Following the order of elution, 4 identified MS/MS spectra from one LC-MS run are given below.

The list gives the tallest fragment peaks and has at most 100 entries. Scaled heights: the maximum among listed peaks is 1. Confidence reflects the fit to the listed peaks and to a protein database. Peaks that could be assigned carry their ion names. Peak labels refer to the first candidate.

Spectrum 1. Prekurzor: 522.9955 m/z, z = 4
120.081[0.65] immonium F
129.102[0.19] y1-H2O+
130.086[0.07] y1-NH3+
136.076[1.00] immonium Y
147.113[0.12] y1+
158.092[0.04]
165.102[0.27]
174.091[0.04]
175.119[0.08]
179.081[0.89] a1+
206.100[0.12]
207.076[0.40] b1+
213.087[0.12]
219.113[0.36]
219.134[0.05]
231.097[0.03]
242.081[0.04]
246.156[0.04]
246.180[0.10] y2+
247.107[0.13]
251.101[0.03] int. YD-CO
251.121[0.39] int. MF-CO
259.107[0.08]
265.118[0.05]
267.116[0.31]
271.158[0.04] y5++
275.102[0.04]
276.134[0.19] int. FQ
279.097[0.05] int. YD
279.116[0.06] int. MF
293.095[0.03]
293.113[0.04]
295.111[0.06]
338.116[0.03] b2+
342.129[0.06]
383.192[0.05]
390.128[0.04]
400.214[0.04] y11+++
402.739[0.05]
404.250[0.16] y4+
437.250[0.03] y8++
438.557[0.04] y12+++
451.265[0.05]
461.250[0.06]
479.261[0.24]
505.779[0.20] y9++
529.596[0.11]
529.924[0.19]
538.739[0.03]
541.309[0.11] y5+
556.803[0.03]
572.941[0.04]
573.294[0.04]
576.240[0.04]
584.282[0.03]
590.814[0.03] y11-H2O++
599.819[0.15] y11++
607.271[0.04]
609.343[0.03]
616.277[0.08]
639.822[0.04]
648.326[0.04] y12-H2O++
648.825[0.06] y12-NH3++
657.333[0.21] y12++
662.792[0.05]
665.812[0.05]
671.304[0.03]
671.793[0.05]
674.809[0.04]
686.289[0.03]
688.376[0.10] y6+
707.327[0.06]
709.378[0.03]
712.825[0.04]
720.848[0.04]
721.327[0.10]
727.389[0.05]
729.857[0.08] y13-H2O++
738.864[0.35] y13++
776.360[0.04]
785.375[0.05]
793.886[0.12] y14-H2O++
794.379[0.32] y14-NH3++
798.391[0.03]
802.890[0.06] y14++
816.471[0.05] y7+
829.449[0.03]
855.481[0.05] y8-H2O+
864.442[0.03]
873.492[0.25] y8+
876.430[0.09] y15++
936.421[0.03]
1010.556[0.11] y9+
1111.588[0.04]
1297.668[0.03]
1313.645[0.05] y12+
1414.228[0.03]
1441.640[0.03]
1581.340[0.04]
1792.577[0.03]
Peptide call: (carb)-YMFQYDSTHGKFHGTVK (almost certain, 99%)
Calculated monoisotopic mass: 2087.9523 Da
Explained intensity: 62%
Taxon: Homo sapiens
Residues whose order the peaks leave open: S7-T8, G14-T15

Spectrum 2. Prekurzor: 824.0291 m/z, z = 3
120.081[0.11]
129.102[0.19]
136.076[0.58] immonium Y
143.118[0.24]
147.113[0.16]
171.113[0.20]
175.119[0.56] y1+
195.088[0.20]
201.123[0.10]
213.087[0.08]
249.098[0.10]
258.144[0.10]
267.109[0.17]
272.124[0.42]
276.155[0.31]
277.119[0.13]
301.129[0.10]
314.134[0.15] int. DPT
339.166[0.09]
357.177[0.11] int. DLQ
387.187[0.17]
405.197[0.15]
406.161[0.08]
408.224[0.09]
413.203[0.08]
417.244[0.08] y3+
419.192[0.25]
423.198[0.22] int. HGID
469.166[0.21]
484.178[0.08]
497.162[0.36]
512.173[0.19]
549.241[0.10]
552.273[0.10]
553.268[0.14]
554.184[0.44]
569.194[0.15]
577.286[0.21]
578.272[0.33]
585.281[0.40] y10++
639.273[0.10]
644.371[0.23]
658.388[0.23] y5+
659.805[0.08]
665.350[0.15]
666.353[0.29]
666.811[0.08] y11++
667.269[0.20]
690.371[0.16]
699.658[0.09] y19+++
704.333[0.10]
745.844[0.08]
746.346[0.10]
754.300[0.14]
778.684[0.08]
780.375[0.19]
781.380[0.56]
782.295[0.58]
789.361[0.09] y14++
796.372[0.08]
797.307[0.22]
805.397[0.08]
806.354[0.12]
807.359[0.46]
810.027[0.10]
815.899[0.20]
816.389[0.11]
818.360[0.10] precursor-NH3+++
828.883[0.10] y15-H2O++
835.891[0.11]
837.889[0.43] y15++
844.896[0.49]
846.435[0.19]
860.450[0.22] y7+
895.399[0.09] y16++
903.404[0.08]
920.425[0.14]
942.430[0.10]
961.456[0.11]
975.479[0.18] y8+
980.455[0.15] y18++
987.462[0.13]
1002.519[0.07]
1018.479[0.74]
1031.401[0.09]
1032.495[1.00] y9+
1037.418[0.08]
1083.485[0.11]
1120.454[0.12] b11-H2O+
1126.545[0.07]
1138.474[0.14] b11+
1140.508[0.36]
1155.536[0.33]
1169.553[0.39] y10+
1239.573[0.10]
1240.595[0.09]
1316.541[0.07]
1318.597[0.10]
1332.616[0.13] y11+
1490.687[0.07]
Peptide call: (ac)-SDEHGIDPTGSYHGDSDLQLER (almost certain, 99%)
Calculated monoisotopic mass: 2469.0680 Da
Explained intensity: 29%
Residues whose order the peaks leave open: S1-E3, G5-I6, T9-S11, S16-D17, L18-Q19, L20-E21

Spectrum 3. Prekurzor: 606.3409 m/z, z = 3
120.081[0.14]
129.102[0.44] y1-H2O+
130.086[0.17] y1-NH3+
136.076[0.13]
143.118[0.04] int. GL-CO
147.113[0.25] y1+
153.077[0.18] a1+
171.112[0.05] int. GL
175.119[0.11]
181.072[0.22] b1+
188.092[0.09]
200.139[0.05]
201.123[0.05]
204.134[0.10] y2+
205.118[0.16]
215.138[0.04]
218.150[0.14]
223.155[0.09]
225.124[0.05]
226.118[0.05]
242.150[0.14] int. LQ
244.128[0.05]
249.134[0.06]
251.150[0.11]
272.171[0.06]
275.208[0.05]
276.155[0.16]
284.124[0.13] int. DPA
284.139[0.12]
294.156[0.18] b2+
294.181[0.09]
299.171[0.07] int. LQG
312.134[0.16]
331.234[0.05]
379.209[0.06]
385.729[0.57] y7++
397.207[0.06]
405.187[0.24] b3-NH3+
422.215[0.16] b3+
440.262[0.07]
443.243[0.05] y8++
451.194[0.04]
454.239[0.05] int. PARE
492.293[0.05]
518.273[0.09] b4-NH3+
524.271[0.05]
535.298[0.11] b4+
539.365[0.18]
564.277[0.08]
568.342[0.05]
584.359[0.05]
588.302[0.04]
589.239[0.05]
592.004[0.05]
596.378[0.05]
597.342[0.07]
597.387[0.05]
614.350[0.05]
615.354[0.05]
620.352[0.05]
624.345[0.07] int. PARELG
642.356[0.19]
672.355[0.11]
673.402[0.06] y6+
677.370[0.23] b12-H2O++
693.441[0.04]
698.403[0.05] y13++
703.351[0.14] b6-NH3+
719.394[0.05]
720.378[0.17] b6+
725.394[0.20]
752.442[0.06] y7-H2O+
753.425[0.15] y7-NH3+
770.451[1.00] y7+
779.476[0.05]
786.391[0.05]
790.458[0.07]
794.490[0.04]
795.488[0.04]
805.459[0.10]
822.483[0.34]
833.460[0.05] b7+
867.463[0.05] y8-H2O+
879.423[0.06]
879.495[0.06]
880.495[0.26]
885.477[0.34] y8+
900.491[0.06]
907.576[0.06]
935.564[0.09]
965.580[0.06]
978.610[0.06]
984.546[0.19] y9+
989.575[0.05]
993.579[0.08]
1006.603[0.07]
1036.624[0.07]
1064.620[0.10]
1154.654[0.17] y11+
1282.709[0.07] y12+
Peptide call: (carb)-HLQLQGLVDPARELGK (almost certain, 99%)
Calculated monoisotopic mass: 1815.9955 Da
Explained intensity: 52%
Taxon: Homo sapiens
Residues whose order the peaks leave open: A11-L14

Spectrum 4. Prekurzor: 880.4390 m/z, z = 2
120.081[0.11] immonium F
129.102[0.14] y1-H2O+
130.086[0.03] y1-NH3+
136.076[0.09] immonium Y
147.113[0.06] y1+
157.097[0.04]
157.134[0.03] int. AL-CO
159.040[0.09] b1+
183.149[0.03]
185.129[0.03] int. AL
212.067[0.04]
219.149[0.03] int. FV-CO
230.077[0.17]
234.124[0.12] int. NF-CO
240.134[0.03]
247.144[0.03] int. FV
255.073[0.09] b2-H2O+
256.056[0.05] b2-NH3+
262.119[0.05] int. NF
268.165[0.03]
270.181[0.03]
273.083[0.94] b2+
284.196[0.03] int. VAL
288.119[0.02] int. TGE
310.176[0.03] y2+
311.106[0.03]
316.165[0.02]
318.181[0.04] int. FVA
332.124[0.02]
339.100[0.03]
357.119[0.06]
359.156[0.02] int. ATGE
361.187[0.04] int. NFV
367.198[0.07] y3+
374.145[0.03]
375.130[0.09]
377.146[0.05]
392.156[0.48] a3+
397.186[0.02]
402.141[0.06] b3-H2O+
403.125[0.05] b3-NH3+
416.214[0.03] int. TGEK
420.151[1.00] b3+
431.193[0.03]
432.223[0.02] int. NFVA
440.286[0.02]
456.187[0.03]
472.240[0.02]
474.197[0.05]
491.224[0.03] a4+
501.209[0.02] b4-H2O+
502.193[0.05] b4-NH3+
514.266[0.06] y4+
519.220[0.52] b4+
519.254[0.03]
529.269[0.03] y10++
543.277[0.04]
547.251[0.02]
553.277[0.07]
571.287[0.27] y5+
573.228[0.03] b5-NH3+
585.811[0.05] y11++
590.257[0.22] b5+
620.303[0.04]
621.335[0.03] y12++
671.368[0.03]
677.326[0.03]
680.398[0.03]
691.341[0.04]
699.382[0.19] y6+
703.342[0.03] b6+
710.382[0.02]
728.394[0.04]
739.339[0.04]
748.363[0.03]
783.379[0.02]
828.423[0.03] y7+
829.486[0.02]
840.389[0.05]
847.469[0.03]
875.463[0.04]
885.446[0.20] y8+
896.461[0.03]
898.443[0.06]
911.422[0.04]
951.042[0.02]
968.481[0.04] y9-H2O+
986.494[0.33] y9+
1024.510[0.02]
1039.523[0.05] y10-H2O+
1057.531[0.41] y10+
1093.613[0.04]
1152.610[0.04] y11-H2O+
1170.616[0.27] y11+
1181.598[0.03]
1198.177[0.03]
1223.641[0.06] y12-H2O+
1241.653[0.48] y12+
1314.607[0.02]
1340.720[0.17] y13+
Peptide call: (carb)-DNFVALATGEKGFGYK (almost certain, 99%)
Calculated monoisotopic mass: 1758.8577 Da
Explained intensity: 81%
Taxon: Homo sapiens
Residues whose order the peaks leave open: none

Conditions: Sample origin: Homo sapiens. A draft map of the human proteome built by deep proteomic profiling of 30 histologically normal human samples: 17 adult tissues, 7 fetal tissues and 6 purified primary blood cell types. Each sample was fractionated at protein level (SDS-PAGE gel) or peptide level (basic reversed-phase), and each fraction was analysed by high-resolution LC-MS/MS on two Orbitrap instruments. Recorded for this sample: clinical group: histologically normal; time: adult; material: natural killer cells; extract: basic reversed-phase peptide fractionation; method: basic reversed-phase fractionation, LTQ Orbitrap Elite; fraction: 16. The peptide ions were fragmented by HCD.